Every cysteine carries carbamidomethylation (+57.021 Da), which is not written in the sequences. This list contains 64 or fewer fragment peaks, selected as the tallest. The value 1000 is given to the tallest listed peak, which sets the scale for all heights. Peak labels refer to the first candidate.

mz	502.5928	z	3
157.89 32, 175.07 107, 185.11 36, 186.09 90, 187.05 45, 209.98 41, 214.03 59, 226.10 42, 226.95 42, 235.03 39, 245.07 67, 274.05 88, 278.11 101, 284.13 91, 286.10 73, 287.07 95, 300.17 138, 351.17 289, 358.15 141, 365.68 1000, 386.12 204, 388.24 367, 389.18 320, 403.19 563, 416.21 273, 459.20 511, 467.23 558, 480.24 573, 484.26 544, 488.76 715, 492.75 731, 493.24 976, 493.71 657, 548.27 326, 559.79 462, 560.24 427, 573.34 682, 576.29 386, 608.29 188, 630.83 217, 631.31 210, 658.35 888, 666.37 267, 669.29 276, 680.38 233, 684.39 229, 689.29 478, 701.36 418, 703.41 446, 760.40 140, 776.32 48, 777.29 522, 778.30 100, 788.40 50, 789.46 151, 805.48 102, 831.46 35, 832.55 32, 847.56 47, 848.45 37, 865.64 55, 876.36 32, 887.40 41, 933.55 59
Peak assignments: y1 175.07, y2 274.05, y3 388.24, y4 459.20, y5 573.34, y5++ 287.07, y6 701.36, y6++ 351.17, b3 416.21, b5 658.35, b6 805.48, b6++ 403.19, b7 933.55, b7++ 467.23, b9++ 559.79, y6-NH3 684.39, y7-NH3 831.46, b2-NH3 300.17, b6-NH3 788.40, b11++ or y11-H2O++ 666.37
Match: RCVELFQNANVR
Confidence: 0.99
Other contenders: none in contention
Formula: C63H104N22O19S; Calculated mass: 1504.7569 Da; Error: -0.2 ppm; Share of listed intensity explained: 36%; Protein match: Uncharacterized protein (BAE27_01000, A0A1E7YRZ1); Protein's organism: Acidithiobacillus caldus; Measured neutral mass: 1504.757 Da; Order taken from the database: R1-V3, E4-L5

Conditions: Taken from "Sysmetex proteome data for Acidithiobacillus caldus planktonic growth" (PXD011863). Taxonomy: Acidithiobacillus caldus. Recorded for this sample: material: planktonic cells. Enzyme: trypsin. The instrument used was LTQ Orbitrap Elite. MS2 resolution: low (0.5 m/z tolerance).